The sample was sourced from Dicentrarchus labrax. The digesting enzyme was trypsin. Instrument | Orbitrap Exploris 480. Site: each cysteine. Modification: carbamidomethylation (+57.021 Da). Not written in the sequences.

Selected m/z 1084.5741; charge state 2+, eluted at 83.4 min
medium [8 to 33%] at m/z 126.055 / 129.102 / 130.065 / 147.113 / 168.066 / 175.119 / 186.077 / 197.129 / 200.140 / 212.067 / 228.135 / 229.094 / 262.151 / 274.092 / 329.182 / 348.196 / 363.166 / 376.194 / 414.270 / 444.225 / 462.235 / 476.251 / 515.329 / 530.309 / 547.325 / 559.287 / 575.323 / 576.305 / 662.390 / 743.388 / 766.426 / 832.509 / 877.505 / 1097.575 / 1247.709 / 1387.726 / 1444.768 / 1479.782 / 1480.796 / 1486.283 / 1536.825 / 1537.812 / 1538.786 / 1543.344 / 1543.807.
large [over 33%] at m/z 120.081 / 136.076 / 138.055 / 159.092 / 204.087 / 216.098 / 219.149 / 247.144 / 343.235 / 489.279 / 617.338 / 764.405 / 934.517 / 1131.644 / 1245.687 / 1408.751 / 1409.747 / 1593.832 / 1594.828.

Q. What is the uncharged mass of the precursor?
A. 2167.134 Da; that is (m/z − 1.00728) times 2.

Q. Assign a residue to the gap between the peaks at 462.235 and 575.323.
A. The gap equals 113.088 and corresponds to leucine or isoleucine (L/I), which has a residue mass of 113.084.

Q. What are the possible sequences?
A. VFTNIGGAYNPTTGIFTAPVK, 99%

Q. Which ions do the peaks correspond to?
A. 1594.828 y16 isotope; 136.076 immonium Y; 1131.644 y11; 1593.832 y16; 120.081 immonium F; 343.235 y3; 1245.687 y12; 1409.747 y13 isotope; 247.144 b2; 1408.751 y13; 219.149 a2; 662.390 y6; 444.225 b4-H2O; 462.235 b4; 414.270 y4; 1536.825 y15; 575.323 b5; 363.166 int FTN; 329.182 int TNI; 515.329 y5; 228.135 int IGG; 129.102 y1-H2O; 147.113 y1; 476.251 int FTNI; 1480.796 y14 isotope; 547.325 a5; 1479.782 y14; 348.196 b3

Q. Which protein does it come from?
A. C1q domain-containing protein (LOC127369262, A0A8C4H1B5), residues 203 to 223.

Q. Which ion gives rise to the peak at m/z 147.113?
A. The annotation at m/z 147.113 is y1, which stands for the last residue (K), charge 1+.